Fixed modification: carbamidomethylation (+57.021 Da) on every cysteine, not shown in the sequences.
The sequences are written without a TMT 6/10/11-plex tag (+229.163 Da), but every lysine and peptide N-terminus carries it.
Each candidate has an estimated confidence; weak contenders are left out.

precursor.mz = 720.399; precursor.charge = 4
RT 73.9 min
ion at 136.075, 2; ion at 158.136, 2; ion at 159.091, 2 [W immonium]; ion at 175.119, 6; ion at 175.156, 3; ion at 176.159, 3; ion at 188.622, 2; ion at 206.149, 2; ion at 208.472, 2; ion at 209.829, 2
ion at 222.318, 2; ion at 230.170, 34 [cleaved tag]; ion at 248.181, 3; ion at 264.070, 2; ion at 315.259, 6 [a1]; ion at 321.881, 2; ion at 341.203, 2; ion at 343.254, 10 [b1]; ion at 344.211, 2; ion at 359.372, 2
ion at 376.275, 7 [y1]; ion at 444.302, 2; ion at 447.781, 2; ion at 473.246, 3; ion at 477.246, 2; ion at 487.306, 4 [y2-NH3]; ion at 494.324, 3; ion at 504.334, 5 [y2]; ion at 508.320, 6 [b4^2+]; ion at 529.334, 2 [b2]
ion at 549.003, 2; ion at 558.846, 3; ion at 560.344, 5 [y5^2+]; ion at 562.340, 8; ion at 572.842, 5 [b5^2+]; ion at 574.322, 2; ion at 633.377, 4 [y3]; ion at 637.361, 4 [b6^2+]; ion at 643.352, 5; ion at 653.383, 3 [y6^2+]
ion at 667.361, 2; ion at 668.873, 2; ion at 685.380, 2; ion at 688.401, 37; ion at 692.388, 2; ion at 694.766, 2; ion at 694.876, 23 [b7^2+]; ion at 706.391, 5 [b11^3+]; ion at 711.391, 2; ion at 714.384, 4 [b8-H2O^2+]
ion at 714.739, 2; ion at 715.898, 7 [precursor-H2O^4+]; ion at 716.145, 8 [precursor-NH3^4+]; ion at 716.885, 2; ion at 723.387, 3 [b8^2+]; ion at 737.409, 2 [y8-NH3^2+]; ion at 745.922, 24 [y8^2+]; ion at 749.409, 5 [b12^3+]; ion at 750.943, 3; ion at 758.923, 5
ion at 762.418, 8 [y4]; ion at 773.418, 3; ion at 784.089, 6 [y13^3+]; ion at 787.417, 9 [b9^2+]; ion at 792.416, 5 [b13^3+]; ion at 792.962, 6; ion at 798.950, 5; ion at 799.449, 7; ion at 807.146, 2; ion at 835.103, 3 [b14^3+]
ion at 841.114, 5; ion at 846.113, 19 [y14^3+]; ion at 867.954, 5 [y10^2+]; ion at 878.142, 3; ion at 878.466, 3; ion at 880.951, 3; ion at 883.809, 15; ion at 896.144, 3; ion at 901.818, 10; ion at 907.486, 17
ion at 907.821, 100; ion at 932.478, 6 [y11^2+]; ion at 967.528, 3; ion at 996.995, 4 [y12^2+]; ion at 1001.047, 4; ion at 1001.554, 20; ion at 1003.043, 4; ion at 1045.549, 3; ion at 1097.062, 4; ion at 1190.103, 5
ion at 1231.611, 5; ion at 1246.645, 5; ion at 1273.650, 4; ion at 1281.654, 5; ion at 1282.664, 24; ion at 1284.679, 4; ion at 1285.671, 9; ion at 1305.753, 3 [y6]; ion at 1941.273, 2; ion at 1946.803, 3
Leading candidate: LWKEEEDGQWKEEQK
Certainty: confident
Elemental formula: C119[13C]16H208N26[15N]4O38
Monoisotopic mass: 2877.5684 Da
Explained intensity: 37%
Cleavages seen: 14 of 14
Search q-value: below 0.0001
Observed mass: 2877.567 Da
Residues whose order the peaks leave open: none

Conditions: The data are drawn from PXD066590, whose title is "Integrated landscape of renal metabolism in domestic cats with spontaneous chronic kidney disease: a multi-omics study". The sample was sourced from Felis catus. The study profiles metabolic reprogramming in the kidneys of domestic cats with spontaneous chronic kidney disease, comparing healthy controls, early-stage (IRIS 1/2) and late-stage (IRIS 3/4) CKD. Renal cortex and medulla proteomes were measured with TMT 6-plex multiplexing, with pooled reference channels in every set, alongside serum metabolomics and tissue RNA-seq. Sample details: material: kidney medulla. Digest: trypsin. The instrument was Orbitrap Fusion Lumos.